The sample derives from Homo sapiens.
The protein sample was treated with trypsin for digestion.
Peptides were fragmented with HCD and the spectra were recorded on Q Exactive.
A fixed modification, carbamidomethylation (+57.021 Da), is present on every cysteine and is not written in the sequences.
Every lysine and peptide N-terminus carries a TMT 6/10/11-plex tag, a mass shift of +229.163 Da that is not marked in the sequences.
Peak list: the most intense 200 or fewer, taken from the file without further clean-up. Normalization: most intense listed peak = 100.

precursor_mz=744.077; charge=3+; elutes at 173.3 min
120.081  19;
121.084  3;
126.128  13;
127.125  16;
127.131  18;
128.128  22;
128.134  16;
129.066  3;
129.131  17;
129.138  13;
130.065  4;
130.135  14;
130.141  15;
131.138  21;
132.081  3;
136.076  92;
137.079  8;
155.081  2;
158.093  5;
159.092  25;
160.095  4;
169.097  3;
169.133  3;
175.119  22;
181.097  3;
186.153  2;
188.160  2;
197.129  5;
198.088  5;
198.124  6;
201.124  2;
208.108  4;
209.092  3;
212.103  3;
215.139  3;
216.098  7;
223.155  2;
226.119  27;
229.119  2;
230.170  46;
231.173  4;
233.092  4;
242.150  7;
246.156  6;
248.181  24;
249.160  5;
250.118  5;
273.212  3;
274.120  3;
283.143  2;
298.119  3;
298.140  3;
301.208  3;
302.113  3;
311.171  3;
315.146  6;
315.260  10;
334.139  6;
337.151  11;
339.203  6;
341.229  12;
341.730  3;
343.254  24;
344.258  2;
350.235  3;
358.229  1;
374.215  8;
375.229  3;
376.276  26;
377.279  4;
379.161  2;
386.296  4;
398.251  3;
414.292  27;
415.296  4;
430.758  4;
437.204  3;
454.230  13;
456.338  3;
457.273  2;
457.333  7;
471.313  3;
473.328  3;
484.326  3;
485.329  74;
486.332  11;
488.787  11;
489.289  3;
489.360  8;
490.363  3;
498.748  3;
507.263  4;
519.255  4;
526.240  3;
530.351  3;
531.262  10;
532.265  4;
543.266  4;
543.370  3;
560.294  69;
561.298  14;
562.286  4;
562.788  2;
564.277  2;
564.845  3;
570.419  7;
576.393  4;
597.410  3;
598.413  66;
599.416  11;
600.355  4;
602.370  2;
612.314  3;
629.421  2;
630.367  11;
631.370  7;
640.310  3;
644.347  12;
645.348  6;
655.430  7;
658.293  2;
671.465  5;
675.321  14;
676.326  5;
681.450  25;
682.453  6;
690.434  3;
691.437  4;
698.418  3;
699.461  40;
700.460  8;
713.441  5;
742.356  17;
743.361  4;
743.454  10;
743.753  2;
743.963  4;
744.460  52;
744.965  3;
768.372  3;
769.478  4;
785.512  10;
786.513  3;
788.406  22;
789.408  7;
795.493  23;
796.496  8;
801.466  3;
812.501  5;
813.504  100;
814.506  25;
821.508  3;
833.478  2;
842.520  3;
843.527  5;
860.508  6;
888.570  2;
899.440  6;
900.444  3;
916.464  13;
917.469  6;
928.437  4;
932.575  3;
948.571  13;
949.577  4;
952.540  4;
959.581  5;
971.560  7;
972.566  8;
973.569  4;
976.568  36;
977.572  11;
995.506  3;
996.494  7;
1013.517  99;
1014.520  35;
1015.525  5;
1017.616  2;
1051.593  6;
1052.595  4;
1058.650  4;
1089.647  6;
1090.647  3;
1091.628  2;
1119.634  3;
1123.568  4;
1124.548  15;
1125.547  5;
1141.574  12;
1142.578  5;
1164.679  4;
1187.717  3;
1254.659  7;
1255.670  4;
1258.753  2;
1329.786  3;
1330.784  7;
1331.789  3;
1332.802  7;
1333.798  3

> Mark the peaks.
{"813.504": "b6", "1013.517": "y8", "136.076": "immonium Y", "485.329": "b3", "560.294": "y4", "598.413": "b4", "230.170": "cleaved tag", "699.461": "b5", "976.568": "b7", "1014.520": "y8+i", "414.292": "b2", "226.119": "internal QP", "159.092": "immonium W", "814.506": "b6+i", "681.450": "b5-18", "343.254": "b1", "795.493": "b6-18", "175.119": "y1", "788.406": "y6", "128.128": "reporter ion", "131.138": "reporter ion", "127.131": "reporter ion", "129.131": "reporter ion", "127.125": "reporter ion", "128.134": "reporter ion", "130.141": "reporter ion", "1124.548": "y9-17", "130.135": "reporter ion", "561.298": "y4+i", "675.321": "y5", "454.230": "internal PQLD", "129.138": "reporter ion", "916.464": "y7", "948.571": "a7", "126.128": "reporter ion", "1141.574": "y9", "599.416": "b4+i", "977.572": "b7+i", "486.332": "b3+i", "785.512": "a6", "315.260": "a1", "700.460": "b5+i", "374.215": "y3", "796.496": "b6-18+i", "137.079": "immonium Y+i", "789.408": "y6+i", "242.150": "internal LQ", "996.494": "y8-17", "216.098": "internal TN", "1254.659": "y10", "570.419": "a4", "457.333": "a3", "339.203": "internal LQP", "899.440": "y7-17", "246.156": "y2", "198.124": "internal QP-28", "1089.647": "b8", "917.469": "y7+i", "682.453": "b5-18+i", "315.146": "internal WQ", "1142.578": "y9+i", "158.093": "y1-17", "198.088": "internal TN-18", "1015.525": "y8+2i", "197.129": "internal LT-18", "1125.547": "y9-17+i", "676.326": "y5+i", "671.465": "a5", "543.266": "y4-17", "1123.568": "y9-18", "507.263": "y8^2", "949.577": "a7+i", "562.286": "y9-18^2", "519.255": "internal NYLQ", "160.095": "immonium W+i", "1255.670": "y10+i", "415.296": "b2+i", "231.173": "cleaved tag+i", "386.296": "a2", "900.444": "y7-17+i", "786.513": "a6+i", "274.120": "internal DW-28", "995.506": "y8-18", "215.139": "internal LT", "1090.647": "b8+i", "768.372": "internal PQLDWQ", "302.113": "internal DW", "640.310": "internal PQLDW", "498.748": "y8-17^2", "201.124": "internal LD-28", "658.293": "y5-17", "229.119": "internal LD", "344.258": "b1+i", "379.161": "internal TNY", "562.788": "y9-18^2+i"}

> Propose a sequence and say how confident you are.
LAALTNYLQPQLDWQAR
P(correct): 99%
Also possible: none

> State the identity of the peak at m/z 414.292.
At m/z 414.292: b2, corresponding to the first 2 residues (LA), charge 1+.

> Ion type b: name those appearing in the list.
b1, b2, b3, b4, b5, b6, b7 and b8.

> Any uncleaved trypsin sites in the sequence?
Missed cleavages: none.